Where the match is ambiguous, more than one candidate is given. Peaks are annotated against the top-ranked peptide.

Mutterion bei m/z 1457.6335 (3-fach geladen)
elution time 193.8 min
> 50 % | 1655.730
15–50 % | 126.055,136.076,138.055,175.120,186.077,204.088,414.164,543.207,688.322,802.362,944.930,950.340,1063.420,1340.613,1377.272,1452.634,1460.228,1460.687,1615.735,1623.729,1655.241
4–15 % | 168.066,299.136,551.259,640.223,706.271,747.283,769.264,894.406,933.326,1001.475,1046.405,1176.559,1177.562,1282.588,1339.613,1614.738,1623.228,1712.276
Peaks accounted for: {"Y immonium": 136.076, "y1": 175.120, "PSN internal": 299.136, "DPSN internal": 414.164, "b5": 543.207, "y4": 551.259, "b6-18": 640.223, "y5": 688.322, "PSNDEY internal": 706.271, "b7-18": 769.264, "y6": 802.362, "b8": 950.340, "b9-17": 1046.405, "b9": 1063.420, "y9": 1176.559, "y9+i": 1177.562, "y10": 1339.613, "y10+i": 1340.613, "y12": 1614.738, "y12+i": 1615.735}
Candidates: {"EDPSNDEYLPGC(+57.02)AM(+15.99)VDSC(+57.02)SNILTGDQFYNFLNHNFDR": 0.85}
Matched intensity: 43%
Backbone bonds with an ion: 10 of 36
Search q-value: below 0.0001

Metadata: Sample: Bombyx mori. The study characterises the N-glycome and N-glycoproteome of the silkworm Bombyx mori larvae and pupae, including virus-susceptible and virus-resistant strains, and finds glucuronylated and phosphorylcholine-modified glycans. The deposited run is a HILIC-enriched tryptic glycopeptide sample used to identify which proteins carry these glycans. Silkworm proteins, HILIC-enriched and trypsin-digested in solution (or gel bands in-gel digested), run on an Ultimate 3000 nano-HPLC with PepMap precolumn and a Q Exactive HF by LC-MS/MS. Conditions of this sample: extract: HILIC glycopeptide enrichment, trypsin in-solution digest. Enzyme used for proteolysis: trypsin. Acquisition: HCD on Q Exactive HF.